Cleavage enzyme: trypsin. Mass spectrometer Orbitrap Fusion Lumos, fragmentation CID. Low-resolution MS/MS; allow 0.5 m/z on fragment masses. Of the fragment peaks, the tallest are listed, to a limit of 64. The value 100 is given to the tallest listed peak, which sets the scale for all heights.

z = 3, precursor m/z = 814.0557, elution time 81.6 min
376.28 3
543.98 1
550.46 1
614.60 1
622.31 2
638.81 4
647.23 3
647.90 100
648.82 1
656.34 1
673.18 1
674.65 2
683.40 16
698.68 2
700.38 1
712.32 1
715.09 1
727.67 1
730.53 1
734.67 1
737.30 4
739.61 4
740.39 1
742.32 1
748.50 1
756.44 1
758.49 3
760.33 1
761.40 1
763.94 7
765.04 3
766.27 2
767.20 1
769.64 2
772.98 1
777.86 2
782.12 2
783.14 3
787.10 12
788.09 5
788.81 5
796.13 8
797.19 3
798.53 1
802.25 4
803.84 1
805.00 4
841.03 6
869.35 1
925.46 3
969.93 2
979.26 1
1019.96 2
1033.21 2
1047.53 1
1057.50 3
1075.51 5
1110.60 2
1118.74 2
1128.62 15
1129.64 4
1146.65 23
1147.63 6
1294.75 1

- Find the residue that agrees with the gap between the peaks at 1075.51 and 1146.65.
  A residue mass of 71.04, that of alanine (A), matches the observed gap of 71.14.

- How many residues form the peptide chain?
  23 residues.

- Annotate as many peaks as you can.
  376.28 y1; 737.30 y4; 925.46 y6; 647.90 y10^2; 683.40 y11^2; 841.03 y14^2; 969.93 y17^2; 1075.51 b12; 1146.65 b13; 758.49 b17^2; 787.10 b18^2; 1057.50 b12-H2O; 1128.62 b13-H2O; 1129.64 b13-H2O+i; 1147.63 b13+i

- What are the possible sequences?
  VSGSATGTVSDLAPGQSGMDDMK[TMT6plex] - 0.99